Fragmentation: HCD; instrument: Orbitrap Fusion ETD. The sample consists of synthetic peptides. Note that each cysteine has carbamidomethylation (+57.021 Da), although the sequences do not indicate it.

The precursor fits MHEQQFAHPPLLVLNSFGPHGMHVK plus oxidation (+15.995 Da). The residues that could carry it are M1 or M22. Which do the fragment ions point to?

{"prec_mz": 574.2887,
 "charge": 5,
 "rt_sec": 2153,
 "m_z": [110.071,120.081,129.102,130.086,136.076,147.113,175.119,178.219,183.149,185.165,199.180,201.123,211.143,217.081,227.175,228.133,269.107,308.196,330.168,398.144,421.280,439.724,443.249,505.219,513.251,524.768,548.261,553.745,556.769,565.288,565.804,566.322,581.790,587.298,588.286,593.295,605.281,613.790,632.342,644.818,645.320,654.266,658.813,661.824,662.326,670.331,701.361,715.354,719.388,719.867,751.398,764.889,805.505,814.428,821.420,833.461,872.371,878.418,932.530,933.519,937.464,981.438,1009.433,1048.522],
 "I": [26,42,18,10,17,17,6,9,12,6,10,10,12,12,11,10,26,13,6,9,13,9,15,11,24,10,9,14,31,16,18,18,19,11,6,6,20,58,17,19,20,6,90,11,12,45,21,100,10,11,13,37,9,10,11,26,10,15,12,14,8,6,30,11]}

The ion evidence from y(11)++ at 613.790, b(11)++ at 658.813 and b(12)++ at 715.354 matches a modified M22 and not a modification on M1. The site is M22, that is, MHEQQFAHPPLLVLNSFGPHGM[+15.9949]HVK.

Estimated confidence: confident
Ion assignments: 715.354 b(12)++, 658.813 b(11)++, 613.790 y(11)++, 670.331 y(12)++, 120.081 imm. F, 764.889 b(13)++, 556.769 y(10)++, 1009.433 b(8), 269.107 b(2), 110.071 imm. H, 513.251 y(9)++, 605.281 y(11)-NH3++, 581.790 y(11)-CH4SO++, 129.102 y(1)-H2O, 147.113 y(1), 553.745 b(9)++, 421.280 int PPLL, 308.196 int PPL, 183.149 int PL-CO, 211.143 int PL, 662.326 y(12)-NH3++ M+1, 227.175 int LL, 661.824 y(12)-NH3++, 1048.522 y(10)-CH4SO, 719.867 y(13)++, 587.298 y(5), 505.219 b(8)++, 872.371 b(7), 199.180 int LL-CO, 130.086 y(1)-NH3, 814.428 y(8)-CH4SO, 524.768 y(10)-CH4SO++, 228.133 int LN, 548.261 y(10)-NH3++, 398.144 b(3), 439.724 y(8)++, 654.266 b(5), 981.438 a(8)